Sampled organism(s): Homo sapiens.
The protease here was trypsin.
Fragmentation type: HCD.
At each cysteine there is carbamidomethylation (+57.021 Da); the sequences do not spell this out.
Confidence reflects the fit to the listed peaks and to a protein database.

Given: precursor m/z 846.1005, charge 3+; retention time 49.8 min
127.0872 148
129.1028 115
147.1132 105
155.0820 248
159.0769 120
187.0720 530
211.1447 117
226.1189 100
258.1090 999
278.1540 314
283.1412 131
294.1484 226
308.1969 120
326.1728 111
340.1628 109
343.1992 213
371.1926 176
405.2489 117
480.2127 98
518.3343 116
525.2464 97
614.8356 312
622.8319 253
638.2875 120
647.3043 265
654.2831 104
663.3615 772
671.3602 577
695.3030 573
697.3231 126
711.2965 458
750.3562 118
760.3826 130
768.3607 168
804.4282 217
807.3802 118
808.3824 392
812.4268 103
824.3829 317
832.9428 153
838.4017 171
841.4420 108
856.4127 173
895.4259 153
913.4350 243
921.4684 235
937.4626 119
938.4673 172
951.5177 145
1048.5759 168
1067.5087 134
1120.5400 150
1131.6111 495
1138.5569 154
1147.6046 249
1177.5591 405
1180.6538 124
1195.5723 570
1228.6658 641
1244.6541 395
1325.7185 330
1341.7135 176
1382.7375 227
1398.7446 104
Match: GEALGGGGGSLGPGAGPPPLLLGSASDM(ox)K (confidence 98%)
Modifications: oxidation on M28
Mass error: +6.2 ppm
Bond coverage: 16 of 28
Source protein: Protein FAM43A (FAM43A, Q8N2R8)
Location: 322-350
Precursor neutral mass: 2535.280 Da
Residues the ladder does not order: G1-E2, G5-L11, P13-G14, P19-L20, S24-D27
What each peak is: internal-GP-CO (127.0872) | y1-H2O+ (129.1028) | y1+ (147.1132) | internal-GP (155.0820) | a2+ (159.0769) | b2+ (187.0720) | internal-PL (211.1447) | internal-PGA (226.1189) | b3+ (258.1090) | internal-GPGA (283.1412) | y2+ (294.1484) | internal-PPL (308.1969) | a4+ (343.1992) | b4+ (371.1926) | internal-PPPL (405.2489) | internal-PPPLL (518.3343) | y12++ (622.8319) | b9-H2O+ (638.2875) | y7-CH4SO+ (647.3043) | y6+ (654.2831) | y13++ (671.3602) | y7+ (711.2965) | y8-CH4SO+ (760.3826) | y17++ (812.4268) | y8+ (824.3829) | b11-H2O+ (838.4017) | b11+ (856.4127) | b12-H2O+ (895.4259) | b12+ (913.4350) | y9+ (937.4626) | b14+ (1067.5087) | b15-H2O+ (1120.5400) | b15+ (1138.5569) | y11+ (1147.6046) | b16-H2O+ (1177.5591) | y12-CH4SO+ (1180.6538) | b16+ (1195.5723) | y12+ (1244.6541) | y13+ (1341.7135) | y14+ (1398.7446)